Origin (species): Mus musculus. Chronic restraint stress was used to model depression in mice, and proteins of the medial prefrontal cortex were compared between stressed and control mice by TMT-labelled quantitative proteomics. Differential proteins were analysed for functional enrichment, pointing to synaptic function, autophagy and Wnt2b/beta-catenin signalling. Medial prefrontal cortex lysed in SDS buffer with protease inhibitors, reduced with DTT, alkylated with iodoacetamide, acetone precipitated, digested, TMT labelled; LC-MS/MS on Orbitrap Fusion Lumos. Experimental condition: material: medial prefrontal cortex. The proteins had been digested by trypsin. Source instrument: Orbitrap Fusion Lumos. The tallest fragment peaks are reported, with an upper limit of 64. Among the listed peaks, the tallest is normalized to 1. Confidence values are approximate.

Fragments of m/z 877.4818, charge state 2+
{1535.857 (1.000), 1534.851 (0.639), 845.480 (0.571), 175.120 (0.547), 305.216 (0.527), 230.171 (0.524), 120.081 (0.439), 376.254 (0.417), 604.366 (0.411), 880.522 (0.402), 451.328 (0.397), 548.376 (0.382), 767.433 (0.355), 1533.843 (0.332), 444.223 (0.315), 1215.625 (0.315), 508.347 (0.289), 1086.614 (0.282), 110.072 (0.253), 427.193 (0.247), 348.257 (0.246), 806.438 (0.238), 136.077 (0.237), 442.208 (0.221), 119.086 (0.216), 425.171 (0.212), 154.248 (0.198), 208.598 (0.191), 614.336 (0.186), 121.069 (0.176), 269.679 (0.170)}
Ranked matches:
* [TMTpro]-AVEYLLM[Oxidation]GIPGDR, 0.99
Mods: a TMTpro tag on the N-terminus and oxidation on M7 | Molecular formula: C72[13C]7H129N17[15N]2O23S | Error: +4.9 ppm | Explained intensity: 41% | Backbone bonds with an ion: 7 of 12 | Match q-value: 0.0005 | Taxon: Mus musculus
Peaks accounted for: 175.120 y1; 444.223 y4; 614.336 y6; 376.254 b1; 604.366 b3; 767.433 b4; 880.522 b5; 427.193 y4-NH3; 348.257 a1; 845.480 prec-CH4SO²⁺; 136.077 immonium Y; 305.216 whole tag